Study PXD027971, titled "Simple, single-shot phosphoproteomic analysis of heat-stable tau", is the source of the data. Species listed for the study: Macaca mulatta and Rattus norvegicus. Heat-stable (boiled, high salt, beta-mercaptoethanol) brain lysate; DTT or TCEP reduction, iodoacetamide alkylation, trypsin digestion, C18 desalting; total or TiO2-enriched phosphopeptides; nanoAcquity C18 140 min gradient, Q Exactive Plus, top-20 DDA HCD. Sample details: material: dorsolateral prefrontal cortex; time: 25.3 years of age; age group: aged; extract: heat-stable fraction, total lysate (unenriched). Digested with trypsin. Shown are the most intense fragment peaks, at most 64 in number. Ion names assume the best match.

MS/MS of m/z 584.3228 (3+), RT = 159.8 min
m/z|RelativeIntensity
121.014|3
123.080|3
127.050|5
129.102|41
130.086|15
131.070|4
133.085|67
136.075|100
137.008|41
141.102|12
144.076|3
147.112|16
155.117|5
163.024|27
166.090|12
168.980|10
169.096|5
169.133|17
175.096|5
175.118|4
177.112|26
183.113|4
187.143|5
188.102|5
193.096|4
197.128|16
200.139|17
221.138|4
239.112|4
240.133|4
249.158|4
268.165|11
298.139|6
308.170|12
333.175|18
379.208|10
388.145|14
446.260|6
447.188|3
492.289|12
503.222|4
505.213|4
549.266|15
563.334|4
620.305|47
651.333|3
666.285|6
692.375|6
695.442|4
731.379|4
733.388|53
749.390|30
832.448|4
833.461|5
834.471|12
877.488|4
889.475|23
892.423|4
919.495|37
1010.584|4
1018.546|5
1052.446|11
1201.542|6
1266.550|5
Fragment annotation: {"147.112": "y1", "333.175": "y3", "446.260": "y4", "549.266": "y5", "620.305": "y6", "733.388": "y7", "832.448": "y8", "889.475": "y9", "308.170": "b3", "379.208": "b4", "492.289": "b5", "692.375": "b7", "749.390": "b8", "919.495": "b10", "129.102": "y1-H2O", "130.086": "y1-NH3", "731.379": "b8-H2O"}
Proposed sequence: VAHALAEGLGVIACIGEK
Assignment confidence: 0.99
Explained intensity: 39%
Cleavages seen: 13 of 17
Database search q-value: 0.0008
Source protein: Triosephosphate isomerase (TPI1, P15426)
Precursor neutral mass: 1749.947 Da
Stretches of unproven order: V1-H3, A6-E7, G16-E17